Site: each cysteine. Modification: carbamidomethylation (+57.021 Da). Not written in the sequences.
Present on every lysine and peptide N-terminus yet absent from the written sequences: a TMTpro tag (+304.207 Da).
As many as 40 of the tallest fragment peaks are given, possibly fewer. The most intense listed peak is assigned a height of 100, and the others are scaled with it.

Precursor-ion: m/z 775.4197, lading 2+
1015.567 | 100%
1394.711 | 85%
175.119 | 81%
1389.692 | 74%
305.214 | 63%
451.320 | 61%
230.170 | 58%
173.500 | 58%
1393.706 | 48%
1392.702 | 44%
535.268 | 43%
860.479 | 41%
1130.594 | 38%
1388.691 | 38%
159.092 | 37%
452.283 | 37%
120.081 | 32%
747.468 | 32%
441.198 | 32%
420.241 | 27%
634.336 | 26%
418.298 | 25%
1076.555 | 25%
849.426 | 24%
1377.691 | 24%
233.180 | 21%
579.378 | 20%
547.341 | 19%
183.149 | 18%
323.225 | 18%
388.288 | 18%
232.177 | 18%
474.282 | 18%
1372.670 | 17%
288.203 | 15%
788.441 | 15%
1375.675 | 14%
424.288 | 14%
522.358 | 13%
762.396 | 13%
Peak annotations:
| m/z | ion |
|---|---|
| 175.119 | y1 +R |
| 288.203 | y2 +L |
| 474.282 | y3 +W |
| 788.441 | y6 +SIN |
| 1015.567 | y8 +VQ |
| 1130.594 | y9 +D |
| 420.241 | b1 +D |
| 535.268 | b2 +D |
| 634.336 | b3 +V |
| 762.396 | b4 +Q |
| 849.426 | b5 +S |
| 1076.555 | b7 +IN |
| 159.092 | Imm-W |
| 305.214 | intact tag |
Putative IDs:
#1 DDVQSINWLR (prob. 0.99)
PTMs: only the fixed ones
Error: +1.8 ppm
Matched intensity: 37%
Cleavages seen: 8 of 9
Measured neutral mass: 1548.825 Da
Order not shown by the fragments: I6-N7

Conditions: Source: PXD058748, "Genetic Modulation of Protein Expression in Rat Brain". The analysed material came from Rattus norvegicus. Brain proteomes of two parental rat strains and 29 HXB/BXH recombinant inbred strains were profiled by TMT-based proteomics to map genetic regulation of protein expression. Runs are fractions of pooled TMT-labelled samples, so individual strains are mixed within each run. The sample: material: whole brain. Proteins were subjected to digestion with trypsin. Instrument: Orbitrap Fusion, HCD.